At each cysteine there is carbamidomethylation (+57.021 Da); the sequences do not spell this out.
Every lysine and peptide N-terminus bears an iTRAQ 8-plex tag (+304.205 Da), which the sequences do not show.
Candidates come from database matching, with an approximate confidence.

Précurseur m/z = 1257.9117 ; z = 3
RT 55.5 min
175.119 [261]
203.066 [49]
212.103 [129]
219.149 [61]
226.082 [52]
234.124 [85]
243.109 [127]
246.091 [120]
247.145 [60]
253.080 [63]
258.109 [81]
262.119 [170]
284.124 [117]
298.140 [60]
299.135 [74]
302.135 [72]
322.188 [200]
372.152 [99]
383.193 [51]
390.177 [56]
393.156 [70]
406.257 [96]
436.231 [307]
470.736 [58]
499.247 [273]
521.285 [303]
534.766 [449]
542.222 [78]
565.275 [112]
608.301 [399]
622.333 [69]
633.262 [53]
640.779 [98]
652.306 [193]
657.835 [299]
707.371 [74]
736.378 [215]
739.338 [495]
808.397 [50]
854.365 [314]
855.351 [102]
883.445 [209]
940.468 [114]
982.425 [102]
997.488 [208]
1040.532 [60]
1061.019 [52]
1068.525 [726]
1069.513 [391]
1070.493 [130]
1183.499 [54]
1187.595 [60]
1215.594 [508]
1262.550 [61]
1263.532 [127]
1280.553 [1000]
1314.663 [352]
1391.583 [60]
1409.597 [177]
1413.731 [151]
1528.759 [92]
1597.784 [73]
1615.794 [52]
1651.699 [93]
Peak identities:
mz,ion
175.119,y1
322.188,y2
436.231,y3
565.275,y4
652.306,y5
739.338,y6
854.365,y7
982.425,y8
1183.499,y10
1280.553,y11
640.779,y11^2
1409.597,y12
1651.699,y14
406.257,b1
521.285,b2
622.333,b3
736.378,b4
883.445,b5
940.468,b6
997.488,b7
1068.525,b8
1215.594,b9
1314.663,b10
1413.731,b11
1528.759,b12
1615.794,b13
1262.550,y11-H2O
1263.532,y11-NH3
1391.583,y12-H2O
1597.784,b13-H2O
1040.532,a8
1187.595,a9
203.066,internal-DS
212.103,internal-PN
219.149,internal-FV-CO
234.124,internal-NF-CO
243.109,internal-NQ
246.091,internal-MN
247.145,internal-FV
258.109,internal-QE
262.119,internal-NF
284.124,internal-VDS-H2O
299.135,internal-PNS
302.135,internal-VDS
372.152,internal-NQE
390.177,internal-FNQ
393.156,internal-MNF
542.222,internal-PNSQD
Peptide: TDTNFGGAFVVDSIMNFNQEPNSQDSSENFR (secure, 99%)
Mods: only the fixed ones; Formula: C154[13C]7H239N44[15N]O58S; Calculated mass: 3770.7062 Da; Share of listed intensity explained: 77%; Bond coverage: 25 of 30; Organism: Penaeus vannamei; Observed mass: 3770.713 Da; Order not shown by the fragments: I14-F17, N18-Q19, N22-S23

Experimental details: Material from Penaeus vannamei was analysed. Experimental condition: material: hepatopancreas; treatment: white spot syndrome virus infection; time: 12 h post infection. Digestion of the proteins employed trypsin. Instrument | Q Exactive HF.